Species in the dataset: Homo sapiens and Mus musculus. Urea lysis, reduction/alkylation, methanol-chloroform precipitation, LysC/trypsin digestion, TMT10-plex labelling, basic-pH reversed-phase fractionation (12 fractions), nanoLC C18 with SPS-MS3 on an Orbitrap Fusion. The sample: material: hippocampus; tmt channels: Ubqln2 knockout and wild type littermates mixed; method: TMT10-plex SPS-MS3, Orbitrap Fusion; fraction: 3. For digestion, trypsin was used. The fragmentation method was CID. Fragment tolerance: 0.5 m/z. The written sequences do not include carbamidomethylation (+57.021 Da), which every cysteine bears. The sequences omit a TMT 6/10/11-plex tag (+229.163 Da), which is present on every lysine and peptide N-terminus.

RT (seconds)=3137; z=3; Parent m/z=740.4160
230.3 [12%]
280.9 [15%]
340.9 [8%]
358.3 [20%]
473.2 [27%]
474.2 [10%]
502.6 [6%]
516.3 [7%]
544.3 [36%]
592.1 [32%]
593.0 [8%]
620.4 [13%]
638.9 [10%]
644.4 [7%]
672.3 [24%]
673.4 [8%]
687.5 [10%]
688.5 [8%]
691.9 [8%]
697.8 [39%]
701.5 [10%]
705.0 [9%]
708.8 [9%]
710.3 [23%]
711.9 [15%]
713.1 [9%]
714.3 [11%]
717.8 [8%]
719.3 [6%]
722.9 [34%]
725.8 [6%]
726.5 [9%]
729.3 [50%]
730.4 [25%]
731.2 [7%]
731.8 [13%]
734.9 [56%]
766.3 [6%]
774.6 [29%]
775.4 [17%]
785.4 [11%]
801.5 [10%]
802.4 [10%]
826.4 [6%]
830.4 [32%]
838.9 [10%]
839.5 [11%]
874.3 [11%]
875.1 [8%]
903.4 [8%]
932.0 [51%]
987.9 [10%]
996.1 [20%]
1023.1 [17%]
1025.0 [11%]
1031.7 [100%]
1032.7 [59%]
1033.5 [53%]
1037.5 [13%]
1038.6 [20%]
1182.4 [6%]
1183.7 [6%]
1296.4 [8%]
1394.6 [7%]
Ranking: {"QGEQGPPGGPGNIATRPK": "confident, 99%"}
Modified residues: only the fixed ones
Mass error: +1.7 ppm
Bond coverage: 11 of 17
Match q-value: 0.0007
Taxon: Mus musculus
Precursor neutral mass: 2218.226 Da
Order taken from the database: P7-G8, P10-I13, T15-R16, P17-K18
Identified fragments: 729.3: b5, 697.8: y12²⁺, 544.3: b3, 592.1: y9²⁺, 774.6: y14²⁺, 473.2: y2, 730.4: y4, 672.3: b4, 710.3: b13²⁺, 358.3: b1, 1037.5: b9, 620.4: y10²⁺, 874.3: b16²⁺, 838.9: y15²⁺, 801.5: y5, 474.2: y2 iso1, 673.4: b4 iso1, 903.4: y16²⁺, 516.3: a3, 826.4: b6